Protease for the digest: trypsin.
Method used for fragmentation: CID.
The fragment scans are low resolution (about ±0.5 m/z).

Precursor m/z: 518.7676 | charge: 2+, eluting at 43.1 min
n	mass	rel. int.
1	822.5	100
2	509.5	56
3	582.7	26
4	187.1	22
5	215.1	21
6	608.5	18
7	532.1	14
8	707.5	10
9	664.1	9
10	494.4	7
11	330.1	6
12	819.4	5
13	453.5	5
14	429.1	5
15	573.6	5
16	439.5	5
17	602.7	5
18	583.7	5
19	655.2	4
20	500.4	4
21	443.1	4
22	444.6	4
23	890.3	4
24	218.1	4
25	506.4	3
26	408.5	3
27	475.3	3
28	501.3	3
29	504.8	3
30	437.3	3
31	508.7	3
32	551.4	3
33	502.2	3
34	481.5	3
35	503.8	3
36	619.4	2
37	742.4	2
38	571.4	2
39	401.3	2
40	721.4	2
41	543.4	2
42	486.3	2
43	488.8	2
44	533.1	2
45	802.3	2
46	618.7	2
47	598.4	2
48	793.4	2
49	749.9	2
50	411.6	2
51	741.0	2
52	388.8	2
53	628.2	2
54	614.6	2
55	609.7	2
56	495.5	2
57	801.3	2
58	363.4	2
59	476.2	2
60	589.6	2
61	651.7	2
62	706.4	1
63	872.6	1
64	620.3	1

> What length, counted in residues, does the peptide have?
Number of residues: 9.

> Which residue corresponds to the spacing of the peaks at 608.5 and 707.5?
Subtraction gives 99.0, which matches the residue mass of valine (V) (99.1).

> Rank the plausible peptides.
DVDVNYLAK (confidence 99%)

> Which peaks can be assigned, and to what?
y2 218.1, y4 494.4, y5 608.5, y6 707.5, y7 822.5, b2 215.1, b3 330.1, b4 429.1, b5 543.4, b7 819.4, b8 890.3, a2 187.1, precursor-H2O++ 509.5, y4 iso1 495.5

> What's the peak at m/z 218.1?
m/z 218.1 is assigned as y2, that is, the last 2 residues (AK), charge 1+.

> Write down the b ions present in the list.
b2, b3, b4, b5, b7 and b8.